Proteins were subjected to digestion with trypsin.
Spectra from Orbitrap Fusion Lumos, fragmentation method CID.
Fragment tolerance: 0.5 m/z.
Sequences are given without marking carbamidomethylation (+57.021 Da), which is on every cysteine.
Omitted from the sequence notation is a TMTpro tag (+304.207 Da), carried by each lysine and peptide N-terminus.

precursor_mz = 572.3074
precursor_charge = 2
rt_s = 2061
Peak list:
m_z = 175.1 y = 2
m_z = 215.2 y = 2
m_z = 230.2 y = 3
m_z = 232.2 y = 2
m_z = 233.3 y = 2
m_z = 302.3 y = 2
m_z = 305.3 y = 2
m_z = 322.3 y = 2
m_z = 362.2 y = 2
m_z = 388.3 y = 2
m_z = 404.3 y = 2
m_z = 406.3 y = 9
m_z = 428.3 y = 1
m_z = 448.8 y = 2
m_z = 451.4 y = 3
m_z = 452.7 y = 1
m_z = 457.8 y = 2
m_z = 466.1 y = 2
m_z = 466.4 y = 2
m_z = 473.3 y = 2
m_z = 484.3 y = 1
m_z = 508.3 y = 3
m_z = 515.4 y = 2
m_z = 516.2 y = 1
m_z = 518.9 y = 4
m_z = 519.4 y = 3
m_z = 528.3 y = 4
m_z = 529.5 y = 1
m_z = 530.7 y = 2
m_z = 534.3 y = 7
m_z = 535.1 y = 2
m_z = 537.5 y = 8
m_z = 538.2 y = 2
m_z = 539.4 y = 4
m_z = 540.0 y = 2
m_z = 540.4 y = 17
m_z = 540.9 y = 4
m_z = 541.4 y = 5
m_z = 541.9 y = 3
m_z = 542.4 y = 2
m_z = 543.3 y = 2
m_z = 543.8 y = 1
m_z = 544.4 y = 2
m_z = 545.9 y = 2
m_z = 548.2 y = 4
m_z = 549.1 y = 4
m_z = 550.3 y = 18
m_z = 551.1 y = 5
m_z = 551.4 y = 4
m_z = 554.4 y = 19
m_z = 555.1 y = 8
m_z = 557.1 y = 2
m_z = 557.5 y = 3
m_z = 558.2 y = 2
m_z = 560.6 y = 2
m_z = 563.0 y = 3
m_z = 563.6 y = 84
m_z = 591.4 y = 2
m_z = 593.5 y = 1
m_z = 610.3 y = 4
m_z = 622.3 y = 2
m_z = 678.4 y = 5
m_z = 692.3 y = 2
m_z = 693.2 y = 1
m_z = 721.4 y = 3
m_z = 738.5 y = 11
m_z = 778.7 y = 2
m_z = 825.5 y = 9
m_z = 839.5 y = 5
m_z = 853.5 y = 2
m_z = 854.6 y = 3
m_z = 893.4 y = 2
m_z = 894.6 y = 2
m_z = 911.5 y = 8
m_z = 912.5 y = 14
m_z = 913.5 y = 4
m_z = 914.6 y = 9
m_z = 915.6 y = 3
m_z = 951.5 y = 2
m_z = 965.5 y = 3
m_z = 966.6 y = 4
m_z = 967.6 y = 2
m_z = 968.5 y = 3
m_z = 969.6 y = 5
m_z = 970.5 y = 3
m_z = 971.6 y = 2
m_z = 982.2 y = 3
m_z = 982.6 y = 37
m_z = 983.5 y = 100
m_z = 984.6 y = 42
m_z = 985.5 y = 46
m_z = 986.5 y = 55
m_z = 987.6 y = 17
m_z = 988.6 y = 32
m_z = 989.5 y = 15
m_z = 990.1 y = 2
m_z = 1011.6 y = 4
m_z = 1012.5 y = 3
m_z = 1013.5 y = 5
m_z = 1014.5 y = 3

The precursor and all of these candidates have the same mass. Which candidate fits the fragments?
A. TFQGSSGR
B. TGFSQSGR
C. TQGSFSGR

C, sequence TQGSFSGR. The matched b and y ions number 8 for A, 9 for B and 14 for C.

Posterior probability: 0.98
Fragment assignments: y1+ +R 175.1 | y6+ 610.3 | y7+ +Q 738.5 | b1+ +T 406.3 | b2+ +Q 534.3 | b3+ +G 591.4 | b4+ +S 678.4 | b5+ +F 825.5 | b6+ +S 912.5 | b7+ +G 969.6 | y7-NH3+ 721.4 | precursor-H2O++ 563.6 | b2+ isotope 535.1 | b6+ isotope 913.5 | b7+ isotope 970.5